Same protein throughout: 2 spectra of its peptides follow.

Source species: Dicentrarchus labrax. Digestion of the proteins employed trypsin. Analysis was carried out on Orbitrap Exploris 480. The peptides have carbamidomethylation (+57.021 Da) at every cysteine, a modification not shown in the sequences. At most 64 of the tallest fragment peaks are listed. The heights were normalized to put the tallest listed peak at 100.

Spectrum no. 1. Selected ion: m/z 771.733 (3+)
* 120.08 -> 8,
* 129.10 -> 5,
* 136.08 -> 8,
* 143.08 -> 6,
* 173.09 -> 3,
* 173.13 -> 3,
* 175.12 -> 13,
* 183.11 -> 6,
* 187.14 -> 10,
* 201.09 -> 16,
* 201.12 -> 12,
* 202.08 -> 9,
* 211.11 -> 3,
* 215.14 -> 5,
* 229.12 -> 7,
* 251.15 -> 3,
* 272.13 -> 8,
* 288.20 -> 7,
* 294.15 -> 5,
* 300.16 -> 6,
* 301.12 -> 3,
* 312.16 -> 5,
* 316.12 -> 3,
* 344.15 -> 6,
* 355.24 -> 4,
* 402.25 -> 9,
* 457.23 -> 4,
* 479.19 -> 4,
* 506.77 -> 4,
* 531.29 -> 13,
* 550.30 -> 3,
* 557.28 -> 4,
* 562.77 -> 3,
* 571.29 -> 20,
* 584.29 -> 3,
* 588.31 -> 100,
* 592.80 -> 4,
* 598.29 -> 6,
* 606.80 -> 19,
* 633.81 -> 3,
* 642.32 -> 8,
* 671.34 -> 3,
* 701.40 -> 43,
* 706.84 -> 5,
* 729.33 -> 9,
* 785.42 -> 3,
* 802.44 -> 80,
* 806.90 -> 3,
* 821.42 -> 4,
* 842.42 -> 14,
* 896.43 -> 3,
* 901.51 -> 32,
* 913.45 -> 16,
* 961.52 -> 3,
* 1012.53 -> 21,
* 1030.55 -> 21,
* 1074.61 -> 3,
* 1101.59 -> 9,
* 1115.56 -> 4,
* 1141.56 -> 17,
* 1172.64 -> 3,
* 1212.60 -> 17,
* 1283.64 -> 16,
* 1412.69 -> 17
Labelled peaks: y1 +R at 175.12; y2 +L at 288.20; y3 +N at 402.25; y4 +E at 531.29; y5 +G at 588.31; y6 +L at 701.40; y7 +T at 802.44; y8 +V at 901.51; y9 +E at 1030.55; y10 +A at 1101.59; y11 +A at 1172.64; b2 +SN at 202.08; b3 +N at 316.12; b4 +Y at 479.19; b6 +IH at 729.33; b7 +I at 842.42; b8 +A at 913.45; b8^2 at 457.23; b9 +V at 1012.53; b9^2 at 506.77; b10 +E at 1141.56; b10^2 at 571.29; b11 +A at 1212.60; b11^2 at 606.80; b12 +A at 1283.64; b12^2 at 642.32; b13 +E at 1412.69; b13^2 at 706.84; b15^2 +VT at 806.90; y7-17 at 785.42; b8-17 at 896.43; b10-17^2 at 562.77; b11-17^2 at 598.29; b12-17^2 at 633.81; int AA at 143.08; int EA-28 at 173.09; int VT-28 at 173.13; int VT-18 at 183.11; int TL-28 at 187.14; int EA at 201.09; int VT at 201.12; int VE-18 at 211.11; int TL at 215.14; int VE at 229.12; int IH at 251.15; int EAA at 272.13; int AVE at 300.16; int GEN at 301.12; immonium Y at 136.08
Top candidate: SNNYIHIAVEAAEVTLGENLR - 99%

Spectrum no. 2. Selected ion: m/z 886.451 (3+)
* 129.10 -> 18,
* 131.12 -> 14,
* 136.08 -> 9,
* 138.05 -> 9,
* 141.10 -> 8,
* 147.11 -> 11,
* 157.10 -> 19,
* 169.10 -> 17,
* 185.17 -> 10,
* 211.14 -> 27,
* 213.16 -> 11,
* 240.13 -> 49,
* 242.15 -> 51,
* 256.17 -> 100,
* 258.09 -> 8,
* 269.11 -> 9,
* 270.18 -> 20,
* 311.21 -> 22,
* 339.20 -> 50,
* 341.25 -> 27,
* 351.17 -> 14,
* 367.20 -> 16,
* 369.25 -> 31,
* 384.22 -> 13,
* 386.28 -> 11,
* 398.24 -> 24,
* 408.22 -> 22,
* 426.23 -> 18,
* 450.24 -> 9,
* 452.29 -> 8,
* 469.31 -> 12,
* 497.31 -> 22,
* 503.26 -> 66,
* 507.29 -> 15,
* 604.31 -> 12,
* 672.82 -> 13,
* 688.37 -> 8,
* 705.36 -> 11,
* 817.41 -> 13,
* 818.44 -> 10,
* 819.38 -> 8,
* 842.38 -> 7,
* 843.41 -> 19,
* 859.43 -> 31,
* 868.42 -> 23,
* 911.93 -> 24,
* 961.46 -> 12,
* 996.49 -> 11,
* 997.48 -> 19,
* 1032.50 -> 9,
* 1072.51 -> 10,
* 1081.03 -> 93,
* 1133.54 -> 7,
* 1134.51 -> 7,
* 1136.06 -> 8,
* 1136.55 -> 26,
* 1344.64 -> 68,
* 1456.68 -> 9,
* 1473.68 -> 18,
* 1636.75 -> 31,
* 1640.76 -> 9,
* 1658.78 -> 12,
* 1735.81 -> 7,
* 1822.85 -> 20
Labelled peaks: y1 +K at 147.11; y4 +PCV at 503.26; y5 +T at 604.31; y6 +T at 705.36; y7 +Y at 868.42; y8 +Q at 996.49; y9 +H at 1133.54; y11 +PN at 1344.64; y11^2 at 672.82; y12 +E at 1473.68; y13 +Y at 1636.75; y14 +V at 1735.81; y15 +S at 1822.85; y15^2 at 911.93; y16^2 +V at 961.46; y18^2 +AA at 1032.50; y19^2 +P at 1081.03; b2 +VG at 157.10; b3 +V at 256.17; b4 +L at 369.25; b5 +Q at 497.31; y19-17^2 at 1072.51; y20-18^2 at 1136.06; y20-17^2 at 1136.55; a2 at 129.10; a4 at 341.25; a5 at 469.31; int PA-28 at 141.10; int PA at 169.10; int VL-28 at 185.17; int VL at 213.16; int PAA at 240.13; int LQ at 242.15; int PC at 258.09; int GVL at 270.18; int LQP at 339.20; int GVLQ at 398.24; int PAAVS at 426.23; immonium Y at 136.08
Top candidate: VGVLQPAAVSVYEPNHQYTTPCVK - 99%

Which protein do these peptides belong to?
Complement component c3-1 (C3, F8R8R0).